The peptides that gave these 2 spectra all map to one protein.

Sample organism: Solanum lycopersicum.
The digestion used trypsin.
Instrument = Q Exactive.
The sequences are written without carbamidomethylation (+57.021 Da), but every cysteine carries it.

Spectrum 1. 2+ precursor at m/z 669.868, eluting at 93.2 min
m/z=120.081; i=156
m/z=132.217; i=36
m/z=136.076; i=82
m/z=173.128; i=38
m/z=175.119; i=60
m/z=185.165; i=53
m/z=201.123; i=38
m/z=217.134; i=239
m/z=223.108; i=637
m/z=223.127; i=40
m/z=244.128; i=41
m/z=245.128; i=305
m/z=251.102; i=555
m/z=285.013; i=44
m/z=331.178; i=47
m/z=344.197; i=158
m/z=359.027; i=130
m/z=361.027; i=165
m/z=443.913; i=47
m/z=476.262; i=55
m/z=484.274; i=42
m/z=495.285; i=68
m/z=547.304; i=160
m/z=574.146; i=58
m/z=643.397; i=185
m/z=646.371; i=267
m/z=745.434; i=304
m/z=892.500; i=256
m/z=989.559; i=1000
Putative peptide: SYVPFVVAGIMR (99%)
Fragment assignments: 120.081 = F immonium, 136.076 = Y immonium, 175.119 = y1, 217.134 = int(PF-CO), 223.108 = a2, 245.128 = int(PF), 251.102 = b2, 344.197 = int(VPF), 476.262 = y4, 495.285 = y9^2, 547.304 = y5, 646.371 = y6, 745.434 = y7, 892.500 = y8, 989.559 = y9

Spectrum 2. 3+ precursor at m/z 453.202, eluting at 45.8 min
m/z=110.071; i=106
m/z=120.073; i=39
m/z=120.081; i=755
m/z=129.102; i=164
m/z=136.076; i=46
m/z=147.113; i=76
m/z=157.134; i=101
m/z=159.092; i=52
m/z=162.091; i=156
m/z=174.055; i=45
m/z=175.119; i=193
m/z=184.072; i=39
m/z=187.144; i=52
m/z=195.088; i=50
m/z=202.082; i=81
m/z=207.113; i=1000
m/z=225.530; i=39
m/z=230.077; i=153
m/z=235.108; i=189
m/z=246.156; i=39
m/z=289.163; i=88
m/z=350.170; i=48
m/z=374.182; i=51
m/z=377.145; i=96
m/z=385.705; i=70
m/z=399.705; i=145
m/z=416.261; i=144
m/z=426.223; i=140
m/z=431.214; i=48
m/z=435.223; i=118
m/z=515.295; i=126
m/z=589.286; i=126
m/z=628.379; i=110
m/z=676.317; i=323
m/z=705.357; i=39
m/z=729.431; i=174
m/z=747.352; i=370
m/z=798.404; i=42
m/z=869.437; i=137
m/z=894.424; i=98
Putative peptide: SFNDFASYHNR (99%)
Fragment assignments: 110.071 = H immonium, 120.081 = F immonium, 136.076 = Y immonium, 175.119 = y1, 202.082 = int(ND-CO), 207.113 = a2, 230.077 = int(ND), 235.108 = b2, 289.163 = y2, 374.182 = y6^2, 377.145 = int(FND), 426.223 = y3, 589.286 = y4, 676.317 = y5, 747.352 = y6, 894.424 = y7

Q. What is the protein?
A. Uncharacterized protein (LOC101257443, A0A3Q7J566).

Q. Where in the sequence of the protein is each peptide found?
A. SYVPFVVAGIMR (192-203), SFNDFASYHNR (250-260).

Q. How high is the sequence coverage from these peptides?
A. 6% (23 of 369 residues).